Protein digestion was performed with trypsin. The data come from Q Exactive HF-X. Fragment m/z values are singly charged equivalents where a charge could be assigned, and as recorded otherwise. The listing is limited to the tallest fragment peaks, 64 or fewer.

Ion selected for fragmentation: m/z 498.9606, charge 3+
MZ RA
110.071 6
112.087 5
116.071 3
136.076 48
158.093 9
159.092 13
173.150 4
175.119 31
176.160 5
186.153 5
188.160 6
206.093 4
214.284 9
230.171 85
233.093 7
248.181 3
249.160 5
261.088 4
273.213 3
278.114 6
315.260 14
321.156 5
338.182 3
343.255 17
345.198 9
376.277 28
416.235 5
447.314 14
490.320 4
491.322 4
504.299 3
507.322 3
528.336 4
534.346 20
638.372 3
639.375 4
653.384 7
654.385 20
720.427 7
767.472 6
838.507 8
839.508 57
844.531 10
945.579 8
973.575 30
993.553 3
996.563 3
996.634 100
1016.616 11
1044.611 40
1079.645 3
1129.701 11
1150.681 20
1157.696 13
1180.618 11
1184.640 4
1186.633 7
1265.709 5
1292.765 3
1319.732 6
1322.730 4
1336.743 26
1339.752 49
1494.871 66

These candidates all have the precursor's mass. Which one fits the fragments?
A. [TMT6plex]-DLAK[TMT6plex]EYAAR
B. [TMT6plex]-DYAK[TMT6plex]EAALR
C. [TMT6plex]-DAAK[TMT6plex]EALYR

The answer is C, [TMT6plex]-DAAK[TMT6plex]EALYR.

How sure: very strong
Peak assignments:
* 112.087 = immonium R-17
* 136.076 = immonium Y
* 158.093 = y1-17
* 175.119 = y1
* 230.171 = whole tag
* 321.156 = y2-17
* 338.182 = y2
* 345.198 = b1
* 416.235 = b2
* 844.531 = b4
* 945.579 = a5
* 973.575 = b5
* 1016.616 = a6
* 1044.611 = b6
* 1079.645 = y7
* 1129.701 = a7
* 1150.681 = y8
* 1157.696 = b7
* 1494.871 = precursor